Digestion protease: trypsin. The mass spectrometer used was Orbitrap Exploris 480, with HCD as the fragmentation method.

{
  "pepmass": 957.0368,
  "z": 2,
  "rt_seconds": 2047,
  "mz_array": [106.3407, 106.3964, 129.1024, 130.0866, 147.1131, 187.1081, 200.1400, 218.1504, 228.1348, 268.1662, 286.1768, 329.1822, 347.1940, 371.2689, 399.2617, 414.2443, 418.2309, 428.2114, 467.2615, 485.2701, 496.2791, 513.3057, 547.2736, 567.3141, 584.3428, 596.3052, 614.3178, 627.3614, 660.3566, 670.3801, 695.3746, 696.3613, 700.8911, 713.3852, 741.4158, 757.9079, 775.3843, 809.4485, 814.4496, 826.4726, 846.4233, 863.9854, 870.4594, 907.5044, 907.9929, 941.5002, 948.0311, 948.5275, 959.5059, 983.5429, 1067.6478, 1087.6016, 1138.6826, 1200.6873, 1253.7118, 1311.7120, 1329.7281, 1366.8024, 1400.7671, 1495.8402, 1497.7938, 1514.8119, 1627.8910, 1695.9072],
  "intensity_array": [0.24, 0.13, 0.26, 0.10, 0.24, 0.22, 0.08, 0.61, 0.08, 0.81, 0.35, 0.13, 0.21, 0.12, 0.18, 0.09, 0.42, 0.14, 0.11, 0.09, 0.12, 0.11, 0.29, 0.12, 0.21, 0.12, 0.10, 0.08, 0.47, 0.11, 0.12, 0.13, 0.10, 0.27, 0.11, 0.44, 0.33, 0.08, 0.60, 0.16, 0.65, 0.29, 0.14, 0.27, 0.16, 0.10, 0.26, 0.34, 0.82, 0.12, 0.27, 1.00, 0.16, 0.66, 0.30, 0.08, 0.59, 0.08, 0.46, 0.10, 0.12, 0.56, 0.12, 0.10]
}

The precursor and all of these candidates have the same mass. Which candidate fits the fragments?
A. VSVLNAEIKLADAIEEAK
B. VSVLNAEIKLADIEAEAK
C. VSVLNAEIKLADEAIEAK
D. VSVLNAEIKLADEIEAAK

Candidate B: VSVLNAEIKLADIEAEAK.

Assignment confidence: very high
Explained peaks: 129.1024 -> y1-H2O; 130.0866 -> y1-NH3; 147.1131 -> y1; 187.1081 -> b2; 200.1400 -> y2-H2O; 218.1504 -> y2; 228.1348 -> internal-LN; 268.1662 -> b3-H2O; 286.1768 -> b3; 329.1822 -> y3-H2O; 347.1940 -> y3; 371.2689 -> a4; 399.2617 -> b4; 418.2309 -> y4; 496.2791 -> b5-NH3; 513.3057 -> b5; 547.2736 -> y5; 567.3141 -> b6-NH3; 584.3428 -> b6; 627.3614 -> b12++; 660.3566 -> y6; 695.3746 -> b7-H2O; 696.3613 -> b7-NH3; 700.8911 -> y13++; 713.3852 -> b7; 757.9079 -> y14++; 775.3843 -> y7; 809.4485 -> b8-NH3; 814.4496 -> y15++; 826.4726 -> b8; 846.4233 -> y8; 863.9854 -> y16++; 907.5044 -> y17++; 941.5002 -> y9-H2O; 948.0311 -> prec-H2O++; 948.5275 -> prec-NH3++; 959.5059 -> y9; 1067.6478 -> b10; 1087.6016 -> y10; 1138.6826 -> b11; 1200.6873 -> y11; 1253.7118 -> b12; 1311.7120 -> y12-H2O; 1329.7281 -> y12; 1366.8024 -> b13; 1400.7671 -> y13; 1495.8402 -> b14; 1497.7938 -> y14-NH3; 1514.8119 -> y14; 1627.8910 -> y15; 1695.9072 -> b16